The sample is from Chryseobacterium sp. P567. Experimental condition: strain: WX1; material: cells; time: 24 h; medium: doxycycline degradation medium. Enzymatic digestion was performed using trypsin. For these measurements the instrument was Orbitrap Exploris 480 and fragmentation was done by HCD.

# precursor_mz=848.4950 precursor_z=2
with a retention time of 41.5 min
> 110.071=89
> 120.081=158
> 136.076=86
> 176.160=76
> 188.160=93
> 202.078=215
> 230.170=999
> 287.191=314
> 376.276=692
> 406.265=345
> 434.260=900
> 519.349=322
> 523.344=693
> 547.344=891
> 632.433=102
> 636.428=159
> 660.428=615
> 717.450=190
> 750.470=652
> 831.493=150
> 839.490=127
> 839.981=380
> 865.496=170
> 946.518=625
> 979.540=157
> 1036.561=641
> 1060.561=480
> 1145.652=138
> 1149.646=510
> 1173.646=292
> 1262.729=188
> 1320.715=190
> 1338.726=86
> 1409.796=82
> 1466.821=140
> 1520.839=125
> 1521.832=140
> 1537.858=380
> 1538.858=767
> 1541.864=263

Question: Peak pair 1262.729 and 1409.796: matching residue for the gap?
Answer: The match is phenylalanine (F): gap 147.067, residue mass 147.068.

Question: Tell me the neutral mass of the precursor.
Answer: The value is 1694.975 Da, the product of (m/z − 1.00728) and 2.

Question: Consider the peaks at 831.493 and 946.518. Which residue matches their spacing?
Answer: That is a gap of 115.025, so it matches aspartate (D) (residue mass 115.027).

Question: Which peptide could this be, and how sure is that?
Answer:
1) [TMT6plex]-GFILGNDNIFK[TMT6plex], 0.99

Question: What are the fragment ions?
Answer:
* 120.081 = immonium F
* 230.170 = intact tag
* 287.191 = b_1
* 376.276 = y_1
* 406.265 = a_2
* 434.260 = b_2
* 519.349 = a_3
* 523.344 = y_2
* 547.344 = b_3
* 632.433 = a_4
* 636.428 = y_3
* 660.428 = b_4
* 717.450 = b_5
* 750.470 = y_4
* 831.493 = b_6
* 839.490 = prec-18(2+)
* 839.981 = prec-17(2+)
* 865.496 = y_5
* 946.518 = b_7
* 979.540 = y_6
* 1036.561 = y_7
* 1060.561 = b_8
* 1145.652 = a_9
* 1149.646 = y_8
* 1173.646 = b_9
* 1262.729 = y_9
* 1320.715 = b_10
* 1409.796 = y_10

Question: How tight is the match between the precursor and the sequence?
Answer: Calculated m/z 848.4953 implies an error of -0.4 ppm.